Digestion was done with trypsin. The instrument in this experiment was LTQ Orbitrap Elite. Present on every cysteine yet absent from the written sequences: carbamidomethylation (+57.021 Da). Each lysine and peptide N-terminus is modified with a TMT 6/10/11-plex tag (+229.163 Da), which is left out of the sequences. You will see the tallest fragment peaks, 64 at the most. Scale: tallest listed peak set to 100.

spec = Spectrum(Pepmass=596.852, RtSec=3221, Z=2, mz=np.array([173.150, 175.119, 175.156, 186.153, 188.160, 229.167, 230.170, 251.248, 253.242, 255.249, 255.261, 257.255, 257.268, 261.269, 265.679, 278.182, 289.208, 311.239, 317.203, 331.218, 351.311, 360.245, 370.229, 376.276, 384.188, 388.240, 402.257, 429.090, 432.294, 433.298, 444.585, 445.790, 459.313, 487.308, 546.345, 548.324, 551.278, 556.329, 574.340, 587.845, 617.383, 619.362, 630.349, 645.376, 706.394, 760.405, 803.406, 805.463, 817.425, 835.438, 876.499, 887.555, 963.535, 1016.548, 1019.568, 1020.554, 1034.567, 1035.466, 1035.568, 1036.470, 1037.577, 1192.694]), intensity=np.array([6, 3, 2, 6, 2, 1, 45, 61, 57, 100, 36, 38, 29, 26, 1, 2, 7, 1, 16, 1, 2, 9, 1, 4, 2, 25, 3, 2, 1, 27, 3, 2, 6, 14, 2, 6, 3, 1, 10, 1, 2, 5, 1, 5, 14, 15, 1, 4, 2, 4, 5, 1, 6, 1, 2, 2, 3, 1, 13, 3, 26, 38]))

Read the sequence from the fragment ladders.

With a charge of 2+, the precursor at m/z 596.852 amounts to 1191.689 Da as a neutral molecule.

The y ions, taken from the C-terminus, build up from water plus a proton (19.018):
y1 376.276: +357.258 = K(+229.16)
y2 433.298: +57.022 = G
y3 548.324: +115.026 = D
y4 619.362: +71.038 = A
y5 706.394: +87.032 = S
y6 805.463: +99.069 = V
y7 876.499: +71.036 = A
From the last y ion to the whole peptide (MH+): 316.20 = S with the terminal +229.16

Beginning at a proton (1.007), read the b ions from the N-terminus:
b1 317.203: +316.196 = S with the terminal +229.16
b2 388.240: +71.037 = A
b3 487.308: +99.068 = V
b4 574.340: +87.032 = S
b5 645.376: +71.036 = A
b6 760.405: +115.029 = D
b7 817.425: +57.020 = G
From the last b ion to the whole peptide (MH+ - H2O): 357.26 = K(+229.16)

Calculated mass 1191.686 Da; matched peptide SAVSADGK.

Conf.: very strong
Peak annotations:
* 230.170 = whole tag
* 289.208 = a1
* 317.203 = b1
* 360.245 = a2
* 370.229 = b2-H2O
* 376.276 = y1
* 388.240 = b2
* 433.298 = y2
* 459.313 = a3
* 487.308 = b3
* 546.345 = a4
* 548.324 = y3
* 556.329 = b4-H2O
* 574.340 = b4
* 587.845 = p-H2O 2+
* 617.383 = a5
* 619.362 = y4
* 645.376 = b5
* 706.394 = y5
* 760.405 = b6
* 805.463 = y6
* 817.425 = b7
* 876.499 = y7
* 1192.694 = p